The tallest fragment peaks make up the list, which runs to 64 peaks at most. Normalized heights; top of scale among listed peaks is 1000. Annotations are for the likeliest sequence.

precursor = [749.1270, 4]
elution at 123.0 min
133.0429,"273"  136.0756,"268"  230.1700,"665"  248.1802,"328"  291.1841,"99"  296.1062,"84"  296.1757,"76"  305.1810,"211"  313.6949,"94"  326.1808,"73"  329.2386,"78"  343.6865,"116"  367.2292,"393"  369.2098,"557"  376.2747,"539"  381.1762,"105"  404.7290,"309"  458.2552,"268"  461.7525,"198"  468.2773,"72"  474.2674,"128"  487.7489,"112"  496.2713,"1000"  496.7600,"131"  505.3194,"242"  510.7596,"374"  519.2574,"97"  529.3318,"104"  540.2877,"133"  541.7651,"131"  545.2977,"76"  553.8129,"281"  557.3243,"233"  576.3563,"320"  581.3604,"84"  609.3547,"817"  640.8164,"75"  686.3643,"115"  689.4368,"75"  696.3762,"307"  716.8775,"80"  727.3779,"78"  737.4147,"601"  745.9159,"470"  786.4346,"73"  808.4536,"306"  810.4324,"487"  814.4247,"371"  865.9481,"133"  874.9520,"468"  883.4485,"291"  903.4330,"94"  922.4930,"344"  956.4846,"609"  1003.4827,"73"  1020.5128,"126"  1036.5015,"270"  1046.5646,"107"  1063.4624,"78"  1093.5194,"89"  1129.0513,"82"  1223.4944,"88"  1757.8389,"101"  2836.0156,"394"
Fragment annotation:
  376.2747 y(1)
  505.3194 y(2)
  576.3563 y(3)
  689.4368 y(4)
  553.8129 y(7)^2+
  696.3762 y(9)^2+
  745.9159 y(10)^2+
  810.4324 y(11)^2+
  874.9520 y(12)^2+
  956.4846 y(13)^2+
  1036.5015 y(14)^2+
  1093.5194 y(15)^2+
  1129.0513 y(16)^2+
  367.2292 b(1)
  496.2713 b(2)
  609.3547 b(3)
  305.1810 b(3)^2+
  737.4147 b(4)
  369.2098 b(4)^2+
  808.4536 b(5)
  404.7290 b(5)^2+
  922.4930 b(6)
  461.7525 b(6)^2+
  541.7651 b(7)^2+
  545.2977 y(7)-NH3^2+
  865.9481 y(12)-H2O^2+
  296.1757 b(3)-H2O^2+
  468.2773 a(2)
  581.3604 a(3)
  133.0429 Imm-C(cam)
  136.0756 Imm-Y
  230.1700 whole tag
Possible identities: {"(tmt)-HELQANC(cam)YEEVK(ac)DRC(cam)TLAEK(tmt)": "high, 90%"}
PTMs: a TMT 6/10/11-plex tag on the N-terminus, carbamidomethylation on C7, acetylation on K12, carbamidomethylation on C15 and a TMT 6/10/11-plex tag on K20
Mass error: +0.0 ppm
Source protein: Cofilin-1 (CFL1, P23528)
Taxon: Homo sapiens
Observed mass: 2992.479 Da
Stretches of unproven order: K12-D13, R14-T16

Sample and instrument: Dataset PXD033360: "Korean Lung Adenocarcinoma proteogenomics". The material is from Homo sapiens. Sample details: material: lung tissue; clinical group: never-smoker lung adenocarcinoma without EGFR or ALK alteration; extract: tryptic peptides, high-pH reversed-phase fraction, global proteome; fraction: 17. The protease here was trypsin. MS2 spectra: HCD, acquired on Q Exactive.